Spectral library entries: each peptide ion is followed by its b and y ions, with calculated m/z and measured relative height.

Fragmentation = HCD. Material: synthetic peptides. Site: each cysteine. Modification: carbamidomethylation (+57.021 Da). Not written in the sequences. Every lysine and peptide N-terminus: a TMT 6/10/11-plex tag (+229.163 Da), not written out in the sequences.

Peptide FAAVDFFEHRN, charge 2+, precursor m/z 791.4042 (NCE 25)
289.162, 70 (y2); 377.239, 250 (b1); 426.221, 860 (y3); 448.276, 160 (b2); 519.313, 170 (b3);
555.263, 30 (y4); 618.381, 150 (b4); 702.332, 50 (y5); 725.377, 780 (b10 2+); 733.408, 1000 (b5);
849.400, 770 (y6); 880.477, 40 (b6); 964.427, 90 (y7); 1027.545, 40 (b7); 1063.496, 60 (y8);
1134.533, 60 (y9); 1156.588, 370 (b8); 1205.570, 120 (y10)

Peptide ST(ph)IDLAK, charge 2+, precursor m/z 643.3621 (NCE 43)
317.202, 430 (b1); 376.276, 1000 (y1); 447.313, 380 (y2); 498.216, 30 (b2); 560.397, 510 (y3);
675.424, 200 (y4); 726.327, 20 (b4); 788.508, 110 (y5)

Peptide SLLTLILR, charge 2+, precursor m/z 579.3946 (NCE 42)
175.119, 1000 (y1); 288.203, 100 (y2); 317.202, 240 (b1); 401.287, 50 (y3); 430.286, 210 (b2);
514.371, 60 (y4); 543.370, 270 (b3); 615.419, 100 (y5); 644.418, 650 (b4); 728.503, 120 (y6);
757.502, 560 (b5); 841.587, 90 (y7); 870.586, 200 (b6)

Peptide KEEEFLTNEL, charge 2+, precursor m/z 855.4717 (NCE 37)
132.102, 30 (y1); 261.145, 20 (y2); 375.187, 30 (y3); 476.235, 20 (y4); 561.316, 1000 (b5 2+);
587.428, 80 (b1); 617.858, 670 (b6 2+); 668.382, 350 (b7 2+); 725.403, 320 (b8 2+); 789.924, 170 (b9 2+);
845.513, 80 (b3); 974.556, 230 (b4); 1121.624, 200 (b5); 1234.708, 110 (b6); 1335.756, 30 (b7);
1449.799, 20 (b8)

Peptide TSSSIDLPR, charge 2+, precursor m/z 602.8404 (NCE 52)
175.119, 1000 (y1); 272.172, 490 (y2); 331.218, 230 (b1); 385.256, 520 (y3); 418.250, 140 (b2);
500.283, 20 (y4); 505.282, 190 (b3); 592.314, 270 (b4); 705.398, 40 (b5); 820.425, 150 (b6)

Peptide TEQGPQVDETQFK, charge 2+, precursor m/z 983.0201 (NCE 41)
331.218, 620 (b1); 376.276, 690 (y1); 460.260, 1000 (b2); 523.344, 490 (y2); 588.319, 650 (b3);
645.341, 470 (b4); 651.403, 180 (y3); 742.393, 60 (b5); 752.450, 190 (y4); 870.452, 290 (b6);
881.493, 140 (y5); 969.520, 80 (b7); 996.520, 120 (y6); 1084.547, 150 (b8); 1095.588, 40 (y7);
1213.590, 50 (b9); 1314.637, 20 (b10); 1320.700, 20 (y9); 1377.721, 20 (y10); 1442.696, 10 (b11)

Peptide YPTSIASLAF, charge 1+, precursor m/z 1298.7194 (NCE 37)
166.086, 30 (y1); 393.234, 1000 (b1); 490.286, 80 (b2); 591.334, 190 (b3); 678.366, 660 (b4);
791.450, 320 (b5); 862.487, 410 (b6); 949.519, 380 (b7); 1062.603, 80 (b8); 1133.640, 60 (b9)

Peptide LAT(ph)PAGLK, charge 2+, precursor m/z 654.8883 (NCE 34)
343.254, 230 (b1); 376.276, 170 (y1); 414.291, 160 (b2); 489.360, 40 (y2); 546.381, 120 (y3);
595.305, 60 (b3); 617.418, 50 (y4); 714.471, 1000 (y5); 763.395, 10 (b5); 966.522, 10 (y7)